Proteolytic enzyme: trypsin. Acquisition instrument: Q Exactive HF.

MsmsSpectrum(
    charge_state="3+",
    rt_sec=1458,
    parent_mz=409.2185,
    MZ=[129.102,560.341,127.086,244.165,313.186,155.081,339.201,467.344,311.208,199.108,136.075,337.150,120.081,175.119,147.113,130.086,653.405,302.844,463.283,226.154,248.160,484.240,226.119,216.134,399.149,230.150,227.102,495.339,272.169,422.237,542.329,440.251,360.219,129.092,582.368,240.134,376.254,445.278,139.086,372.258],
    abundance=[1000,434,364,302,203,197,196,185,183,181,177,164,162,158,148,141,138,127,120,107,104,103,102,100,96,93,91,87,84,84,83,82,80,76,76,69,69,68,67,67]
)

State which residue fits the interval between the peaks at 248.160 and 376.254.
It works out to 128.094, which fits lysine (K) (residue mass 128.095).

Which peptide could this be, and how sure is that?
GPPEDGIPSKTK - 99%

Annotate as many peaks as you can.
| m/z | ion |
|---|---|
| 129.102 | y1-H2O |
| 560.341 | y5 |
| 127.086 | a2 |
| 313.186 | internal PSK |
| 155.081 | b2 |
| 147.113 | y1 |
| 130.086 | y1-NH3 |
| 463.283 | y4 |
| 248.160 | y2 |
| 399.149 | internal PEDG |
| 230.150 | y2-H2O |
| 542.329 | y5-H2O |
| 376.254 | y3 |
| 445.278 | y4-H2O |